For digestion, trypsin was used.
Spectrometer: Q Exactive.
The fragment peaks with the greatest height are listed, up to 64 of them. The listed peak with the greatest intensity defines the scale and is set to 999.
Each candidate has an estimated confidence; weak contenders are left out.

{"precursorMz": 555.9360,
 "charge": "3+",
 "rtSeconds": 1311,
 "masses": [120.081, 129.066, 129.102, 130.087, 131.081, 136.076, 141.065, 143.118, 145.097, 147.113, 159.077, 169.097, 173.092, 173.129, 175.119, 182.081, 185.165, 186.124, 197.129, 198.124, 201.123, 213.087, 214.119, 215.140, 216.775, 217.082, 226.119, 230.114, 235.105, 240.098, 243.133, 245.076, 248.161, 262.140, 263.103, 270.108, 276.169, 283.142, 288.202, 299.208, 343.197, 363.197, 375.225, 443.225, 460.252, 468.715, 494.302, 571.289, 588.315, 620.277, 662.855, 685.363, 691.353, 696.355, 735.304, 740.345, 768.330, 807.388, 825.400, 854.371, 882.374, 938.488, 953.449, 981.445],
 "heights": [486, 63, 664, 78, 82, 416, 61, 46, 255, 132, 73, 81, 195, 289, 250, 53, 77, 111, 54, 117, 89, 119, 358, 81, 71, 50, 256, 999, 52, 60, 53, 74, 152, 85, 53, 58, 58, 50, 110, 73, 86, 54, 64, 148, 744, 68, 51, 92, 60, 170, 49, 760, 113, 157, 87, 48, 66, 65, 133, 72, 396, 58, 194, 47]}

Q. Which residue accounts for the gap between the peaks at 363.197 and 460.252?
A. Gap 97.055: proline (P), residue mass 97.053.

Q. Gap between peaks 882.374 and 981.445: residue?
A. The observed gap, 99.071, agrees with the residue mass of valine (V), 99.068.

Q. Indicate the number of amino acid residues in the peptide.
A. Length: 14 residues.

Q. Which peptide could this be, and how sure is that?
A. FDERGYNVPQPSTR
Match confidence: firm, 99%

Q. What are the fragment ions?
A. 120.081 is imm. F; 136.076 is imm. Y; 175.119 is y1; 235.105 is a2; 263.103 is b2; 276.169 is y2; 363.197 is y3; 443.225 is y4-NH3; 460.252 is y4; 571.289 is y5-NH3; 588.315 is y5; 685.363 is y6; 768.330 is b6; 882.374 is b7; 953.449 is a8; 981.445 is b8